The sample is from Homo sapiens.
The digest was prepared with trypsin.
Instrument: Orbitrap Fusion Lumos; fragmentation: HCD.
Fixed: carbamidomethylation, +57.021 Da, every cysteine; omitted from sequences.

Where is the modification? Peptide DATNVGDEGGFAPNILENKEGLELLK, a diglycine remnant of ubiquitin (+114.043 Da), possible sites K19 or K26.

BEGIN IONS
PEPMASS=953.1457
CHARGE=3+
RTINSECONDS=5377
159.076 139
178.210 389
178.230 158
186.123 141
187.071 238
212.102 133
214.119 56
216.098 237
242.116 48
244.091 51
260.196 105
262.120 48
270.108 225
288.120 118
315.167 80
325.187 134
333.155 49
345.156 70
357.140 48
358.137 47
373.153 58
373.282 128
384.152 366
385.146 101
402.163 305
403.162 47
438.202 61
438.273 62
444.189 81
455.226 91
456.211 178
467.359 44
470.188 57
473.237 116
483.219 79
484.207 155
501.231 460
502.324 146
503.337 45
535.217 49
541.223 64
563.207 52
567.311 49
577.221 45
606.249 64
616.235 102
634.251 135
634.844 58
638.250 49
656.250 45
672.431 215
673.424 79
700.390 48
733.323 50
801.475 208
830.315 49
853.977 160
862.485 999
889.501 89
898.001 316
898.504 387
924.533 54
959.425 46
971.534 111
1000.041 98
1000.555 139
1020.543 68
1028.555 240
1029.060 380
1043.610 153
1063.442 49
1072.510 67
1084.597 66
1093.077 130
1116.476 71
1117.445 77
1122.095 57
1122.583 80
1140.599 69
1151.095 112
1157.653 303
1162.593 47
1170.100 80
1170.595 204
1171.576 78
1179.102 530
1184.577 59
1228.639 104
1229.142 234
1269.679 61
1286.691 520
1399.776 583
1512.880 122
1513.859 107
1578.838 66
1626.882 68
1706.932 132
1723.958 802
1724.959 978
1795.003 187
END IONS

Answer: K19 (DATNVGDEGGFAPNILENK[GG]EGLELLK). A fit to y4 at 502.324, y6 at 672.431 and y7 at 801.475 is obtained with K19 and not with K26.

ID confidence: 99%
Peak labels: {"159.076": "a2", "186.123": "internal NV-CO", "187.071": "b2", "212.102": "internal PN", "214.119": "internal NV", "216.098": "internal TN", "244.091": "internal EN", "260.196": "y2", "262.120": "internal GGF", "270.108": "b3-H2O", "288.120": "b3", "315.167": "internal TNV", "325.187": "internal PNI", "333.155": "internal GGFA", "373.282": "y3", "384.152": "b4-H2O", "402.163": "b4", "438.273": "internal PNIL", "473.237": "a5", "483.219": "b5-H2O", "484.207": "b5-NH3", "501.231": "b5", "502.324": "y4", "541.223": "b6-NH3", "567.311": "internal PNILE", "634.844": "y10-H2O++", "656.250": "b7-NH3", "672.431": "y6", "700.390": "y11++", "801.475": "y7", "853.977": "y14-NH3++", "862.485": "y14++", "889.501": "y15-NH3++", "898.001": "y15++", "898.504": "y15++ isotope", "971.534": "y16++", "1000.041": "y17++", "1028.555": "y18++", "1029.060": "y18++ isotope", "1043.610": "y8", "1063.442": "b11", "1093.077": "y19++", "1116.476": "b12-H2O", "1117.445": "b12-NH3", "1157.653": "y9", "1170.100": "y21-H2O++", "1170.595": "y21-NH3++", "1179.102": "y21++", "1228.639": "y22++", "1229.142": "y22++ isotope", "1269.679": "y10-NH3", "1286.691": "y10", "1399.776": "y11", "1512.880": "y12", "1626.882": "y13", "1706.932": "y14-NH3", "1723.958": "y14", "1724.959": "y14 isotope", "1795.003": "y15"}